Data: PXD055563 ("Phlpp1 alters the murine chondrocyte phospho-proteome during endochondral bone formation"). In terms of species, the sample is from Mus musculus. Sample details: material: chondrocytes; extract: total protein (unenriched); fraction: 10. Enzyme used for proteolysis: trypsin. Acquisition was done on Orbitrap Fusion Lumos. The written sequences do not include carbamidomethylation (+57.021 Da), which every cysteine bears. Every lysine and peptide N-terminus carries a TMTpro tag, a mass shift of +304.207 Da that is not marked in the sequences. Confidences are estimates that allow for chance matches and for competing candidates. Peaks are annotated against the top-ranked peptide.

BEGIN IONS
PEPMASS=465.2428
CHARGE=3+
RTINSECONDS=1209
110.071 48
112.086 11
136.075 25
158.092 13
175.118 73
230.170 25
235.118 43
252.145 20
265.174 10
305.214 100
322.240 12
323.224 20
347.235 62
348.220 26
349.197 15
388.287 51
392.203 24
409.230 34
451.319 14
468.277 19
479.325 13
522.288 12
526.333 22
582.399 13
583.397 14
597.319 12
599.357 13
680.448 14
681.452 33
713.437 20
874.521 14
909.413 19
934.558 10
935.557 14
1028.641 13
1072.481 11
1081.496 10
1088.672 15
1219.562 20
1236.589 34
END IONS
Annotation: 110.071 is immonium H, 112.086 is immonium R-NH3, 136.075 is immonium Y, 158.092 is y1-NH3, 175.118 is y1, 305.214 is tag ion, 468.277 is b1, 522.288 is y4-NH3, 597.319 is b2, 909.413 is y7-NH3
ID: YEEEAHRR [90%]
Modified residues: only the fixed ones; Calculated mass: 1392.7071 Da; Bond coverage: 3 of 7; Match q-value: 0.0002; Measured neutral mass: 1392.707 Da